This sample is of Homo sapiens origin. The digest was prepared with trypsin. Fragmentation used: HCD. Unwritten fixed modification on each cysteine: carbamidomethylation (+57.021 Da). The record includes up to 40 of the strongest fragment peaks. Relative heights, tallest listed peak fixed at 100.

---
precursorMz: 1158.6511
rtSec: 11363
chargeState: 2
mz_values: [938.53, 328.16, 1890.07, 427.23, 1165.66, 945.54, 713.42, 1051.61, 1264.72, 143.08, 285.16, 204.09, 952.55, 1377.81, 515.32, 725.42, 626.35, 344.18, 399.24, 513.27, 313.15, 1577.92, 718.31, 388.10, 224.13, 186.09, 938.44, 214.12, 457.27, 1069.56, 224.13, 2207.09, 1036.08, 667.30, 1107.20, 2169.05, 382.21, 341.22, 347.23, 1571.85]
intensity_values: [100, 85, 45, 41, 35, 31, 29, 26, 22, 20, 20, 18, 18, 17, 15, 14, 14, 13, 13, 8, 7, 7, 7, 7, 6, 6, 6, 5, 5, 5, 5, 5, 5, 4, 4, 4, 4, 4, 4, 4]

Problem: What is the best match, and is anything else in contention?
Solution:
1. (carb)-VANVPNTSLLVNIPQPTPASLK, confident, 99%

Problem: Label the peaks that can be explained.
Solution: y(9) (938.53); b(3) (328.16); y(18) (1890.07); b(4) (427.23); y(11) (1165.66); y(18)^2 (945.54); y(7) (713.42); y(10) (1051.61); y(12) (1264.72); b(1) (143.08); int. ANV (285.16); y(13) (1377.81); y(5) (515.32); int. PNTSLL (626.35); a(4) (399.24); int. PNTSL (513.27); int. PNT (313.15); y(15) (1577.92); int. AN (186.09); b(2) (214.12); int. ANVP (382.21); y(3) (347.23)

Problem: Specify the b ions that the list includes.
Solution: b1, b2, b3 and b4.

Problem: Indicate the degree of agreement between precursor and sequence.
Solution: The theoretical value, m/z 1158.6497, yields a relative error of +1.2 ppm.